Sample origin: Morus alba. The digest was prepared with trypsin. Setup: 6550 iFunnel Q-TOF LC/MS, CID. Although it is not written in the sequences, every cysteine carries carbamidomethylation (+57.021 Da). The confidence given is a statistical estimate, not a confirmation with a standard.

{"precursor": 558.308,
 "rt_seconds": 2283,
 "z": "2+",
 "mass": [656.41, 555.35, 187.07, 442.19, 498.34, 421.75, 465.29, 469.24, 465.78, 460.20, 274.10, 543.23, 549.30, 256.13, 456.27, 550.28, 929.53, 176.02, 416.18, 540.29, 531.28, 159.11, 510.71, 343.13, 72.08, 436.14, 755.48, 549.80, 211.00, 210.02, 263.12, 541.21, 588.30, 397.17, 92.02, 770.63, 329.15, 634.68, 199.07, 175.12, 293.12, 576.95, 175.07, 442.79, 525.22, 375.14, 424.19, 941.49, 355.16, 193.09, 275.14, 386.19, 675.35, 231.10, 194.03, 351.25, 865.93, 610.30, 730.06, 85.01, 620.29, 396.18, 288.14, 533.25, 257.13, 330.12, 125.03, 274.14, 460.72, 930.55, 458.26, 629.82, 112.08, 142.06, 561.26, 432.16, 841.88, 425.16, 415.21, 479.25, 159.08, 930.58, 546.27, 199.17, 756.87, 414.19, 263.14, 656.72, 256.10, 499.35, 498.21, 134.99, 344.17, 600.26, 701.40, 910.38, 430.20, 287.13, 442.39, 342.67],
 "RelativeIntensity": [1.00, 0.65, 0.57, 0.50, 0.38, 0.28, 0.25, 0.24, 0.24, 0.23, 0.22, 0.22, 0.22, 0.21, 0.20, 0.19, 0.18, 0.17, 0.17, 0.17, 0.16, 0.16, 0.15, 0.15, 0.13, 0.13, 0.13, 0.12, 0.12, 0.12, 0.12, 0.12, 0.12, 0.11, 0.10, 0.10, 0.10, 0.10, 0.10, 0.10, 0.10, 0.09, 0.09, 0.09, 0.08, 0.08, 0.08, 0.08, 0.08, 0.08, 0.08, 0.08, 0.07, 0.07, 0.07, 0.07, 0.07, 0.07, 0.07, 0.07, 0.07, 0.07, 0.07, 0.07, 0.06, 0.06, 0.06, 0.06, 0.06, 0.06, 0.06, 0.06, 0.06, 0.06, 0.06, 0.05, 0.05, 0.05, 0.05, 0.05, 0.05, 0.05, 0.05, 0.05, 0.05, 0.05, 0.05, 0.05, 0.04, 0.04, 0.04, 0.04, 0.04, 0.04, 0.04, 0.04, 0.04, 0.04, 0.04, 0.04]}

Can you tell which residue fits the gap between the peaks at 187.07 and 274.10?
For a gap of 87.03, the match is serine (S), with residue mass 87.03.

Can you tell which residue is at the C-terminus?
Arginine (R)

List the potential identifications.
GESSVTGPLIR (99%)

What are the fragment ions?
656.41 is y6 | 555.35 is y5 | 187.07 is b2 | 442.19 is b5-H2O | 498.34 is y4 | 421.75 is y8(2+) | 460.20 is b5 | 274.10 is b3 | 543.23 is b6-H2O | 549.30 is prec-H2O(2+) | 256.13 is internal TGP | 456.27 is y9-H2O(2+) | 929.53 is y9 | 343.13 is b4-H2O | 72.08 is imm V | 755.48 is y7 | 549.80 is prec-NH3(2+) | 175.12 is y1 | 175.07 is internal SS | 941.49 is b10 | 274.14 is internal SSV | 159.08 is a2 | 256.10 is b3-H2O | 600.26 is b7-H2O

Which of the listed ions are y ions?
y1, y4, y5, y6, y7, y8 and y9.

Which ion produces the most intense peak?
Identity of m/z 656.41: y6 - the last 6 residues (TGPLIR), charge 1+.

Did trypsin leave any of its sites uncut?
None.

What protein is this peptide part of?
Protein disulfide-isomerase (L484_013361, W9R743, Morus notabilis), residues 203 to 213.